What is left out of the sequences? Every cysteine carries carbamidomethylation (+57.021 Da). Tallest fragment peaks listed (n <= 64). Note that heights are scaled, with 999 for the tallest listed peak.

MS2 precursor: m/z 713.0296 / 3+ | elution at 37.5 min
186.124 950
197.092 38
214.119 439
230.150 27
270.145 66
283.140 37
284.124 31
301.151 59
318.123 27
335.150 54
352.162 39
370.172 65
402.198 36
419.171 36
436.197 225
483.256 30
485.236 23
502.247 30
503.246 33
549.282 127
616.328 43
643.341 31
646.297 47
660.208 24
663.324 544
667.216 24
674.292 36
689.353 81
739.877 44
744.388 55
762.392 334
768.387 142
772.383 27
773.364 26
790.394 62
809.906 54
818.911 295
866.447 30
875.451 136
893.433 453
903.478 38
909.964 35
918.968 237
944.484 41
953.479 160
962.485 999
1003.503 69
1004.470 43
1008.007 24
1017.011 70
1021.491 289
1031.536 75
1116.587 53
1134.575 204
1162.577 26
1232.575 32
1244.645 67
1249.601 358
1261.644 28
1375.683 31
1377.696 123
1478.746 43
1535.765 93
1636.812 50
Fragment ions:
335.150,y2
436.197,y3
549.282,y4
663.324,y5
762.392,y6
893.433,y7
1021.491,y8
1134.575,y9
1249.601,y10
1377.696,y11
689.353,y11^2
1478.746,y12
739.877,y12^2
1535.765,y13
768.387,y13^2
1636.812,y14
818.911,y14^2
875.451,y15^2
918.968,y16^2
962.485,y17^2
214.119,b2
301.151,b3
1003.503,b10
1116.587,b11
1244.645,b12
1375.683,b13
318.123,y2-NH3
419.171,y3-NH3
646.297,y5-NH3
744.388,y6-H2O
1004.470,y8-NH3
1232.575,y10-NH3
809.906,y14-H2O^2
866.447,y15-H2O^2
909.964,y16-H2O^2
953.479,y17-H2O^2
197.092,b2-NH3
283.140,b3-H2O
284.124,b3-NH3
370.172,b4-H2O
483.256,b5-H2O
186.124,a2
230.150,int TK
402.198,int GTKD
Possible peptides:
1. NVSSLTGTKDLQMVNITCR 99%
PTMs: only the fixed ones | Monoisotopic mass: 2136.0667 Da | Precursor mass error: +0.1 ppm | Backbone bonds with an ion: 16 of 18 | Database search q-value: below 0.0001 | Protein's organism: Chaetomium thermophilum | Order not shown by the fragments: N1-V2, C18-R19

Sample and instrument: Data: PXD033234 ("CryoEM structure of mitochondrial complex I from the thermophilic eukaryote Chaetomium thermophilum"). Sample: Thermochaetoides thermophila. The sample: material: purified mitochondrial complex I. Digest: trypsin. Run on Orbitrap Fusion Lumos, fragmented with HCD.